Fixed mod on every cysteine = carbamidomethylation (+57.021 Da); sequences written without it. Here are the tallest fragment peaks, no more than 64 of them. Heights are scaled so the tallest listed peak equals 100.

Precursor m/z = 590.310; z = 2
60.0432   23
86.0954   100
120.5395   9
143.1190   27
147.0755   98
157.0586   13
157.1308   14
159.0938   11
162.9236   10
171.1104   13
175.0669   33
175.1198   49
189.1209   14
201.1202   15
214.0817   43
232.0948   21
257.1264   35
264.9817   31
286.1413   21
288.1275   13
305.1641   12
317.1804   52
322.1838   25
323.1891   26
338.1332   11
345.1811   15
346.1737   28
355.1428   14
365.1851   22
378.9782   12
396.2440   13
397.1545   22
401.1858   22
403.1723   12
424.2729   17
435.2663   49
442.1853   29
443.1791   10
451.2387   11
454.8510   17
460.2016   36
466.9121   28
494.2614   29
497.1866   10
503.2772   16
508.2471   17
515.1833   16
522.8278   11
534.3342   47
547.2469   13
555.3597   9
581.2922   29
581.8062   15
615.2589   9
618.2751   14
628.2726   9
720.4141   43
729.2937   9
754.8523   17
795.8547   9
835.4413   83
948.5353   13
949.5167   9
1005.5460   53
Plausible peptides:
  SSGLDWVIFR (prob. 99%)
Formula: C55H82N14O15; Calculated monoisotopic mass: 1178.6084 Da; Intensity explained: 59%; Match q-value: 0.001; Precursor neutral mass: 1178.605 Da; Stretches of unproven order: none
Fragment matches:
60.0432   23 a1
86.0954   100 immonium L/I
120.5395   9 none
143.1190   27 int. GL-28
147.0755   98 a2
157.0586   13 b2-18
157.1308   14 none
159.0938   11 immonium W
162.9236   10 none
171.1104   13 int. GL
175.0669   33 none
175.1198   49 y1
189.1209   14 none
201.1202   15 none
214.0817   43 b3-18
232.0948   21 b3
257.1264   35 none
264.9817   31 none
286.1413   21 none
288.1275   13 none
305.1641   12 y2-17
317.1804   52 a4
322.1838   25 y2
323.1891   26 none
338.1332   11 none
345.1811   15 b4
346.1737   28 none
355.1428   14 none
365.1851   22 none
378.9782   12 none
396.2440   13 none
397.1545   22 none
401.1858   22 none
403.1723   12 none
424.2729   17 none
435.2663   49 y3
442.1853   29 b5-18
443.1791   10 none
451.2387   11 none
454.8510   17 none
460.2016   36 b5
466.9121   28 none
494.2614   29 none
497.1866   10 none
503.2772   16 y8(2+)
508.2471   17 none
515.1833   16 none
522.8278   11 none
534.3342   47 y4
547.2469   13 none
555.3597   9 none
581.2922   29 p-18(2+)
581.8062   15 p-17(2+)
615.2589   9 none
618.2751   14 none
628.2726   9 b6-18
720.4141   43 y5
729.2937   9 none
754.8523   17 none
795.8547   9 none
835.4413   83 y6
948.5353   13 y7
949.5167   9 none
1005.5460   53 y8

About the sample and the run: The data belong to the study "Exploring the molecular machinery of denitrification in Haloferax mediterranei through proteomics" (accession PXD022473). In terms of species, the sample is from Haloferax mediterranei ATCC 33500. Sample conditions: strain: R-4 (ATCC 33500); material: membrane fraction (detergent micelles); genotype: wild type; treatment: anaerobic with 50 mM nitrate (denitrifying); time: 6 days anaerobic incubation; medium: 20% salt water with 0.5% yeast extract; extract: Triton X-100 solubilised membrane proteins; method: reversed-phase peptide LC, positive ESI QTOF, Auto MS/MS. Protease used: trypsin. Fragmented by CID.